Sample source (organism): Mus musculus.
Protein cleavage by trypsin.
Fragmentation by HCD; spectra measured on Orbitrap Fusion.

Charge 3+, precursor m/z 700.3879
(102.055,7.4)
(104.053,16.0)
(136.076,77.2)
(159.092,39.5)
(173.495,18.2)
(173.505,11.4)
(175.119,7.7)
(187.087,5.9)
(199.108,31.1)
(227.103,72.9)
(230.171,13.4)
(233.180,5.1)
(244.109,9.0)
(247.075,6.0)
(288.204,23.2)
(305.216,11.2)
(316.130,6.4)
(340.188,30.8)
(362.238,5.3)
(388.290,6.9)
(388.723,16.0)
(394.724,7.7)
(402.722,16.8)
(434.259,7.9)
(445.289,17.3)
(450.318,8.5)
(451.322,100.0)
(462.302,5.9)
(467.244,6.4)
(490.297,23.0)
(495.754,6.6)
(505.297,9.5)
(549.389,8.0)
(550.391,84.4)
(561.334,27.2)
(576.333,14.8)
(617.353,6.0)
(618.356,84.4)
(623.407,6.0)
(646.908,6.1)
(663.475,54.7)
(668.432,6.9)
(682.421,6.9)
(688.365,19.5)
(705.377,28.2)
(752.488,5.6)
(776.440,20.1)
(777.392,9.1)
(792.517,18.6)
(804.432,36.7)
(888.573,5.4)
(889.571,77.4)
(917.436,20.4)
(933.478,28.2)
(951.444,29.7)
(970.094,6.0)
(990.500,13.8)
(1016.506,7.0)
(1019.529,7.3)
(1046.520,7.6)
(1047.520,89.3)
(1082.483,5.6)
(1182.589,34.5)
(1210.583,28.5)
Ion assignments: immonium E at 102.055, immonium Y at 136.076, immonium W at 159.092, PE-28 internal at 199.108, PE internal at 227.103, GW internal at 244.109, whole tag at 305.216, WE internal at 316.130, PEI internal at 340.188, b1 at 362.238, y5(2+) at 445.289, y1 at 451.322, a2 at 462.302, b2 at 490.297, y2 at 550.391, b3 at 561.334, b4 at 618.356, y3 at 663.475, a5 at 776.440, y4 at 792.517, b5 at 804.432, y5 at 889.571, b6 at 933.478, b7 at 990.500, a8 at 1019.529, b8 at 1047.520, a9 at 1182.589, b9 at 1210.583
Best candidate: [+304.2071]-GQAGWEGGYPEIVK[+304.2071]
Confidence: secure, 99%
Other candidates: none close
PTMs: a TMTpro tag on the N-terminus and a TMTpro tag on K14 | Formula: C84[13C]14H149N19[15N]4O27 | Error: +3.5 ppm | Matched intensity: 73% | Cleavages seen: 13 of 13 | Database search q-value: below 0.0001 | Stretches of unproven order: none